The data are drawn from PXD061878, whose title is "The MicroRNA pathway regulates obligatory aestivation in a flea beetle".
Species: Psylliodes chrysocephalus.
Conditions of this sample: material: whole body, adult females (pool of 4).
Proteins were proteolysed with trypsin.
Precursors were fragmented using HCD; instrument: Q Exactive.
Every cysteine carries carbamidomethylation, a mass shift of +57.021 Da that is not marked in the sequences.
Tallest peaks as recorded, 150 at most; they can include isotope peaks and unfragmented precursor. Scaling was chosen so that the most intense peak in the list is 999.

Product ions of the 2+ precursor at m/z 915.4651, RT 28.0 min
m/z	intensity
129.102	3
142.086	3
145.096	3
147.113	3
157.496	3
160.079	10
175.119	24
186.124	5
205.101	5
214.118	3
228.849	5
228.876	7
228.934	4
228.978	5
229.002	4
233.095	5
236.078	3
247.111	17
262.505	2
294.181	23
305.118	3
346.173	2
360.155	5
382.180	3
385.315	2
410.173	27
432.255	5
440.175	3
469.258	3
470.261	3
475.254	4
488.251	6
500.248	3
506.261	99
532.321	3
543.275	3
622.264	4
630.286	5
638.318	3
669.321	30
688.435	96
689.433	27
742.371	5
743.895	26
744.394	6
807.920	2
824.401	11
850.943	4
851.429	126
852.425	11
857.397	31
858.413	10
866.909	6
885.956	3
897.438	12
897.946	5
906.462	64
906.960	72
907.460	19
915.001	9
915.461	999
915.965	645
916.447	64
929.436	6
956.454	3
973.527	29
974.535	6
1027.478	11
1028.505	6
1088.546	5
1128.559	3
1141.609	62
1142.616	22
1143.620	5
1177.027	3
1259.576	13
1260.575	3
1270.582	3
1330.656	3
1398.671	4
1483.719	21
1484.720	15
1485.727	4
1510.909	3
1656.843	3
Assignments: 175.119: y1 +R; 432.255: y3 +KE; 973.527: y8; 1088.546: y9 +D; 743.895: y12²⁺ +RLE; 850.943: y14²⁺ +VD; 500.248: b4; 742.371: b6 +LE; 857.397: b7 +D; 1398.671: b12; 906.462: precursor-H2O²⁺; 915.461: precursor²⁺; 744.394: y12²⁺ isotope; 906.960: precursor-H2O²⁺ isotope; 907.460: precursor-H2O²⁺ 2nd isotope; 915.965: precursor²⁺ isotope; 974.535: y8 isotope
Sequence: EVDRLEDELVAEKER
Chance of being right: 99%
Chemical formula: C76H128N22O30
Mass error: -0.6 ppm
Explained intensity: 68%
Bonds covered: 7 of 14
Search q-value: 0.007
Organism: Psylliodes chrysocephalus
Neutral mass: 1828.916 Da
Order not shown by the fragments: V2-D3, L5-E6, E8-E12, K13-E14